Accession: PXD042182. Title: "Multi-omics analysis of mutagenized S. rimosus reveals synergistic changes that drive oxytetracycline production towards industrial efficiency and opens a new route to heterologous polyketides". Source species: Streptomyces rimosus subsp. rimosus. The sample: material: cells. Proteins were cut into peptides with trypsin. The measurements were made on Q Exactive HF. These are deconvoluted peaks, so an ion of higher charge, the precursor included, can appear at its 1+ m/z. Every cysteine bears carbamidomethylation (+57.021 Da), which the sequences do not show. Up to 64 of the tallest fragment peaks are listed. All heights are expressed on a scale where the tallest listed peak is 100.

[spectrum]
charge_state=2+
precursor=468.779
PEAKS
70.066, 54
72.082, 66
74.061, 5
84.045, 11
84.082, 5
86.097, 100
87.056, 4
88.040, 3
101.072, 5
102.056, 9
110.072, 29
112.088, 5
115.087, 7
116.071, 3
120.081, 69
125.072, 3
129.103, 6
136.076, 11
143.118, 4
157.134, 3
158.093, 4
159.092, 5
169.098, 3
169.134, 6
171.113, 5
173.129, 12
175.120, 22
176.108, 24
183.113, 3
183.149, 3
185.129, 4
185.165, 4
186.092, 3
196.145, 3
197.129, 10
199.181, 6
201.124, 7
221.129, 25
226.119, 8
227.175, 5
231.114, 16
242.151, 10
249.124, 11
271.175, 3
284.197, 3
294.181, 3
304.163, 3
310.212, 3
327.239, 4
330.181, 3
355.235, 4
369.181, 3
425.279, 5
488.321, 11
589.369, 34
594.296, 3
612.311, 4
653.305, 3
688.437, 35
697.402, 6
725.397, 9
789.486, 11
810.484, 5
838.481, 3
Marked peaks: 175.120 y1+, 488.321 y4+, 589.369 y5+, 688.437 y6+, 789.486 y7+, 249.124 b2+, 158.093 y1-NH3+, 271.175 y2-NH3+, 231.114 b2-H2O+, 330.181 b3-H2O+, 221.129 a2+, 173.129 TV-CO internal, 183.113 TV-H2O internal, 199.181 LL-CO internal, 201.124 TV internal, 227.175 LL internal, 72.082 imm(V), 74.061 imm(T), 86.097 imm(L/I), 112.088 imm(R-NH3), 120.081 imm(F)
Best candidate: FTVTSLLR
How sure: firm
Lower-ranked matches: -
Modifications: none | Cleavages seen: 5 of 7 | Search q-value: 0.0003 | Protein's organism: Streptomyces rimosus | Observed mass: 935.543 Da